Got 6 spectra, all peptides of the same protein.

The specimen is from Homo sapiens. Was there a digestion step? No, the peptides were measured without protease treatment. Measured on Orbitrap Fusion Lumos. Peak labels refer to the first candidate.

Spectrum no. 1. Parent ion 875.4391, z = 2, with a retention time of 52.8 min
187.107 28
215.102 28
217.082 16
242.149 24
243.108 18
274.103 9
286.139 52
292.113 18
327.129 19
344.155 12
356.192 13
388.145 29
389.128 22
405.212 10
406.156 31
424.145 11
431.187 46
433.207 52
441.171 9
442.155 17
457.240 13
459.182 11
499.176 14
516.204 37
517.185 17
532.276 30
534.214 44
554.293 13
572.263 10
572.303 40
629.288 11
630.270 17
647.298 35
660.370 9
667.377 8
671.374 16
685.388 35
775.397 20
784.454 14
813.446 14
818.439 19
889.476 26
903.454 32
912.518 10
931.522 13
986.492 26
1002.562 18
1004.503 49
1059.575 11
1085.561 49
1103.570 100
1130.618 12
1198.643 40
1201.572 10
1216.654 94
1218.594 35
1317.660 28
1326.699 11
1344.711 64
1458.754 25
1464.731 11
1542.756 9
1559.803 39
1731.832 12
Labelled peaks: 292.11 is y3+ +TDG; 406.16 is y4+ +N; 534.21 is y5+ +Q; 647.30 is y6+ +I; 1218.59 is y11+; 1317.66 is y12+ +V; 1464.73 is y13+ +F; 215.10 is b2+ +DV; 286.14 is b3+ +A; 433.21 is b4+ +F; 532.28 is b5+ +V; 660.37 is b6+ +K; 775.40 is b7+ +D; 903.45 is b8+ +Q; 1004.50 is b9+ +T; 1103.57 is b10+ +V; 1216.65 is b11+ +I; 1344.71 is b12+ +Q; 1458.75 is b13+ +N; 1559.80 is b14+ +T; 274.10 is y3-H2O+; 388.15 is y4-H2O+; 389.13 is y4-NH3+; 516.20 is y5-H2O+; 517.19 is y5-NH3+; 629.29 is y6-H2O+; 630.27 is y6-NH3+; 1201.57 is y11-NH3+; 986.49 is b9-H2O+; 1085.56 is b10-H2O+; 1198.64 is b11-H2O+; 1326.70 is b12-H2O+; 187.11 is a2+; 405.21 is a4+; 217.08 is internal TD; 242.15 is internal IQ; 243.11 is internal QN; 344.16 is internal QNT; 356.19 is internal IQN; 457.24 is internal IQNT; 459.18 is internal QNTD
First choice: DVAFVKDQTVIQNTDG
Estimated confidence: confident

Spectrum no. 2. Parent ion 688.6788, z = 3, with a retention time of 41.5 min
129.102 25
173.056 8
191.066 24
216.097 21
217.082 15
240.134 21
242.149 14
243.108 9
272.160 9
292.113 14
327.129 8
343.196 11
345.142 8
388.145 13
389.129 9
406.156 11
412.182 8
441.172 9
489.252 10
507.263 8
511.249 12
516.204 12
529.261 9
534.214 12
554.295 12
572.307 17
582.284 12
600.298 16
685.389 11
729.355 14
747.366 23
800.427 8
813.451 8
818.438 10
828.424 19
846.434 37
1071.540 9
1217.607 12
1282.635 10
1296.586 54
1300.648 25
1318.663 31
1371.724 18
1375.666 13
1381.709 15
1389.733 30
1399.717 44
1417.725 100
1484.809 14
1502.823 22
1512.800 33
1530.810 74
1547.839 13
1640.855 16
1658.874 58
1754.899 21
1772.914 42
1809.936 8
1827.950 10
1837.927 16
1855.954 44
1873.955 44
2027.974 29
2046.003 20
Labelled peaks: 191.07 is y2+ +DG; 292.11 is y3+ +T; 406.16 is y4+ +N; 534.21 is y5+ +Q; 529.26 is b5+; 600.30 is b6+ +A; 747.37 is b7+ +F; 846.43 is b8+ +V; 1217.61 is b11+ +KDQ; 1318.66 is b12+ +T; 1417.73 is b13+ +V; 1530.81 is b14+ +I; 1658.87 is b15+ +Q; 1772.91 is b16+ +N; 1873.96 is b17+ +T; 173.06 is y2-H2O+; 388.15 is y4-H2O+; 389.13 is y4-NH3+; 516.20 is y5-H2O+; 240.13 is b2-H2O+; 412.18 is b4-H2O+; 511.25 is b5-H2O+; 582.28 is b6-H2O+; 729.36 is b7-H2O+; 828.42 is b8-H2O+; 1071.54 is b10-H2O+; 1300.65 is b12-H2O+; 1399.72 is b13-H2O+; 1512.80 is b14-H2O+; 1640.86 is b15-H2O+; 1754.90 is b16-H2O+; 1855.95 is b17-H2O+; 572.31 is a6+; 818.44 is a8+; 1389.73 is a13+; 1502.82 is a14+; 216.10 is internal NT; 217.08 is internal TD; 242.15 is internal IQ; 243.11 is internal QN; 327.13 is internal DQT-H2O; 343.20 is internal VKD; 345.14 is internal DQT
First choice: EKGDVAFVKDQTVIQNTDG
Estimated confidence: confident

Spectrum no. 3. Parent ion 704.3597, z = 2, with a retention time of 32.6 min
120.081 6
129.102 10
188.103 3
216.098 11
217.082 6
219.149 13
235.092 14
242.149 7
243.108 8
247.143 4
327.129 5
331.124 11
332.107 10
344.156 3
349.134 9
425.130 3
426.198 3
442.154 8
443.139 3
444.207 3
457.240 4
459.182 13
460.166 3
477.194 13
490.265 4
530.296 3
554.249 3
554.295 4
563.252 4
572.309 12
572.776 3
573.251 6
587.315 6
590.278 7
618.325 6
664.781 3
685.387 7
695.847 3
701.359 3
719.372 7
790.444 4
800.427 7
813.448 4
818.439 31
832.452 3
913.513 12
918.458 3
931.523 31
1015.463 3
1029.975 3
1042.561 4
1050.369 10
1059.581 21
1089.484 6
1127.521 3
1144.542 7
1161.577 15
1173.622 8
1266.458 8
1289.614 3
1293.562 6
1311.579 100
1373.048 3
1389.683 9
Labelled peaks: 235.09 is y2+ +TD; 349.13 is y3+ +N; 477.19 is y4+ +Q; 590.28 is y5+ +I; 918.46 is y8+ +QTV; 1161.58 is y10+ +KD; 247.14 is b2+ +FV; 490.27 is b4+ +KD; 618.33 is b5+ +Q; 719.37 is b6+ +T; 818.44 is b7+ +V; 931.52 is b8+ +I; 1059.58 is b9+ +Q; 530.30 is b9++; 1173.62 is b10+ +N; 587.32 is b10++; 217.08 is y2-H2O+; 331.12 is y3-H2O+; 332.11 is y3-NH3+; 459.18 is y4-H2O+; 460.17 is y4-NH3+; 573.25 is y5-NH3+; 1015.46 is y9-H2O+; 1144.54 is y10-NH3+; 572.78 is y10-NH3++; 701.36 is b6-H2O+; 800.43 is b7-H2O+; 913.51 is b8-H2O+; 1042.56 is b9-NH3+; 219.15 is a2+; 790.44 is a7+; 695.85 is parent-NH3++; 188.10 is internal NT-CO; 216.10 is internal NT; 242.15 is internal IQ; 243.11 is internal QN; 344.16 is internal QNT; 444.21 is internal DQTV; 457.24 is internal IQNT; 120.08 is Imm-F
First choice: FVKDQTVIQNTD
Estimated confidence: confident

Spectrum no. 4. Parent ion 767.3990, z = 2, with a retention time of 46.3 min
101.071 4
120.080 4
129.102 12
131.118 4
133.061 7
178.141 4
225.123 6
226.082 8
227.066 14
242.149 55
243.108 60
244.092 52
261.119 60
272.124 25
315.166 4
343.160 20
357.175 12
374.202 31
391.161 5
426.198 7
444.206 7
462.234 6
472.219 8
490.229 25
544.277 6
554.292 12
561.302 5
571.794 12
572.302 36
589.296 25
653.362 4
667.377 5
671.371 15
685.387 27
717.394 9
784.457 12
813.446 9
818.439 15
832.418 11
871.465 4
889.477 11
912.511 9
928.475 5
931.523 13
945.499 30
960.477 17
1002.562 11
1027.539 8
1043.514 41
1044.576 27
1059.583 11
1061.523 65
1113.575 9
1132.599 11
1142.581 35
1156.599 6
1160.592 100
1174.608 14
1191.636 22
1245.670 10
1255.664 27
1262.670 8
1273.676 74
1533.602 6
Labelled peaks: 133.06 is y1+ +N; 261.12 is y2+ +Q; 374.20 is y3+ +I; 945.50 is y8+; 1044.58 is y9+ +V; 1191.64 is y10+ +F; 1262.67 is y11+ +A; 272.12 is b3+ +GDV; 343.16 is b4+ +A; 490.23 is b5+ +F; 589.30 is b6+ +V; 717.39 is b7+ +K; 832.42 is b8+ +D; 960.48 is b9+ +Q; 1061.52 is b10+ +T; 1160.59 is b11+ +V; 1273.68 is b12+ +I; 243.11 is y2-H2O+; 244.09 is y2-NH3+; 357.18 is y3-NH3+; 928.48 is y8-NH3+; 1027.54 is y9-NH3+; 1174.61 is y10-NH3+; 472.22 is b5-H2O+; 1043.51 is b10-H2O+; 1142.58 is b11-H2O+; 571.79 is b11-H2O++; 1255.66 is b12-H2O+; 315.17 is a4+; 462.23 is a5+; 561.30 is a6+; 1132.60 is a11+; 242.15 is internal IQ; 444.21 is internal DQTV; 101.07 is Imm-Q; 120.08 is Imm-F
First choice: GDVAFVKDQTVIQN
Estimated confidence: confident

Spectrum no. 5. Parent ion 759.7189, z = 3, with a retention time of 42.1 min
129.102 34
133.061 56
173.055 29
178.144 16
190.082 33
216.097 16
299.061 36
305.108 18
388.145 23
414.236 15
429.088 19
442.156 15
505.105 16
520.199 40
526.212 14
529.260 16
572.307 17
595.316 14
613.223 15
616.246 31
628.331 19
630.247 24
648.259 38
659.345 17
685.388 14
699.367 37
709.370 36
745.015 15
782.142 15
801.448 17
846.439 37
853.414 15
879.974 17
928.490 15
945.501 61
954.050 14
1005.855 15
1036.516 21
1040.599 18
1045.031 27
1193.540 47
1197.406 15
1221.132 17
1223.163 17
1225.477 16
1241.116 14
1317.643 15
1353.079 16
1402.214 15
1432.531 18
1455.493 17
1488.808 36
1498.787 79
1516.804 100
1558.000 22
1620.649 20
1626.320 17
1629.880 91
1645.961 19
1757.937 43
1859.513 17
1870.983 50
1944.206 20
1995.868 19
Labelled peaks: 133.06 is y1+ +N; 190.08 is y2+ +G; 305.11 is y3+ +D; 520.20 is y5+ +NT; 648.26 is y6+ +Q; 414.24 is b4+; 529.26 is b5+ +D; 628.33 is b6+ +V; 699.37 is b7+ +A; 846.44 is b8+ +F; 945.50 is b9+ +V; 709.37 is b13++; 1516.80 is b14+ +V; 1629.88 is b15+ +I; 1757.94 is b16+ +Q; 173.06 is y2-NH3+; 388.15 is y4-H2O+; 630.25 is y6-H2O+; 928.49 is b9-NH3+; 1498.79 is b14-H2O+; 1488.81 is a14+; 216.10 is internal NT
First choice: VEKGDVAFVKDQTVIQNTDGN
Estimated confidence: confident

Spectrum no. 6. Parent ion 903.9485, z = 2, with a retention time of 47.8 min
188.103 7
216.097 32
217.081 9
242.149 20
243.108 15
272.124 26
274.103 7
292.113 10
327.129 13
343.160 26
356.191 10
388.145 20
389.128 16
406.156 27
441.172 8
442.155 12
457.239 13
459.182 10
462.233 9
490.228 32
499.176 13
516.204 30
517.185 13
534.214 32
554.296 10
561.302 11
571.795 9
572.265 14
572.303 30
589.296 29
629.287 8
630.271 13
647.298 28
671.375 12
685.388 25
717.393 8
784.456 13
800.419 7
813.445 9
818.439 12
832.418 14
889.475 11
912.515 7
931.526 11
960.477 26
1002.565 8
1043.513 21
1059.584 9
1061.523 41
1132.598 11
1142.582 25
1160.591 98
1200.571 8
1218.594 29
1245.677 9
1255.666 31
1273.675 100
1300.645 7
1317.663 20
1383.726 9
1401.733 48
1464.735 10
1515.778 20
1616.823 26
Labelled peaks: 292.11 is y3+ +TDG; 406.16 is y4+ +N; 534.21 is y5+ +Q; 647.30 is y6+ +I; 1218.59 is y11+; 1317.66 is y12+ +V; 1464.74 is y13+ +F; 272.12 is b3+ +GDV; 343.16 is b4+ +A; 490.23 is b5+ +F; 589.30 is b6+ +V; 717.39 is b7+ +K; 832.42 is b8+ +D; 960.48 is b9+ +Q; 1061.52 is b10+ +T; 1160.59 is b11+ +V; 1273.68 is b12+ +I; 1401.73 is b13+ +Q; 1515.78 is b14+ +N; 1616.82 is b15+ +T; 274.10 is y3-H2O+; 388.15 is y4-H2O+; 389.13 is y4-NH3+; 516.20 is y5-H2O+; 517.19 is y5-NH3+; 629.29 is y6-H2O+; 630.27 is y6-NH3+; 1300.65 is y12-NH3+; 1043.51 is b10-H2O+; 1142.58 is b11-H2O+; 571.80 is b11-H2O++; 1255.67 is b12-H2O+; 1383.73 is b13-H2O+; 462.23 is a5+; 561.30 is a6+; 1132.60 is a11+; 1245.68 is a12+; 188.10 is internal NT-CO; 216.10 is internal NT; 217.08 is internal TD; 242.15 is internal IQ; 243.11 is internal QN; 356.19 is internal IQN; 457.24 is internal IQNT; 459.18 is internal QNTD
First choice: GDVAFVKDQTVIQNTDG
Estimated confidence: confident

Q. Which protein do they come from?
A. Serotransferrin (TF, Q29443, Bos taurus).

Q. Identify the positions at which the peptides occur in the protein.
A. VEKGDVAFVKDQTVIQNTDGN (551-571), EKGDVAFVKDQTVIQNTDG (552-570), GDVAFVKDQTVIQN (554-567), GDVAFVKDQTVIQNTDG (554-570), DVAFVKDQTVIQNTDG (555-570), FVKDQTVIQNTD (558-569).

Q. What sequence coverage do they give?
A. They cover 3% of the protein, 21 of its 704 residues.